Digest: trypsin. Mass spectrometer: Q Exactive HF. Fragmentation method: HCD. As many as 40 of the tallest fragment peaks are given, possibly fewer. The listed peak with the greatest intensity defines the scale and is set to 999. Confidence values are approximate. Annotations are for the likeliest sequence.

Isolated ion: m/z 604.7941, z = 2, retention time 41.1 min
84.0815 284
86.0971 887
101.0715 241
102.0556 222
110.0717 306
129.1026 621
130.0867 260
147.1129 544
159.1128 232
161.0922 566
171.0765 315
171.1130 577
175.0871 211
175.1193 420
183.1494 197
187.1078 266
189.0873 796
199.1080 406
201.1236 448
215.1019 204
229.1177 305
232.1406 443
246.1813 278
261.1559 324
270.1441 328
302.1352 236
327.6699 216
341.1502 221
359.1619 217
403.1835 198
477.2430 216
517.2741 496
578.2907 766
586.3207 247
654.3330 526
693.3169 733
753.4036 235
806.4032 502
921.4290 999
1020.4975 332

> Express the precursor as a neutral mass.
The calculation (m/z − 1.00728) × 2 returns 1207.574 Da.

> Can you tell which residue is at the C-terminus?
Arginine, symbol R.

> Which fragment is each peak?
175.12 (y1), 477.24 (y4), 578.29 (y5), 693.32 (y6), 806.40 (y7), 921.43 (y8), 1020.50 (y9), 189.09 (b2), 403.18 (b4), 171.08 (b2-H2O), 270.14 (b3-H2O), 161.09 (a2), 159.11 (int(SV-CO)), 187.11 (int(SV)), 201.12 (int(DL-CO)), 215.10 (int(VD)), 229.12 (int(DL)), 302.14 (int(SVD)), 86.10 (immonium L/I)

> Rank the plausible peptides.
TSVDLDTSTNR - 0.99

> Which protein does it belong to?
Non-muscle myosin heavy chain II (nmy-2, Q22869, Caenorhabditis elegans), residues 210 to 220.

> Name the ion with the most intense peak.
The signal at m/z 921.4290 is annotated y8: the last 8 residues (DLDTSTNR), charge 1+.

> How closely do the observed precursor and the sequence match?
The computed m/z is 604.7913; the error is therefore +4.6 ppm.

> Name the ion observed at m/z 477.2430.
The peak at m/z 477.2430 is y4: the last 4 residues (STNR), charge 1+.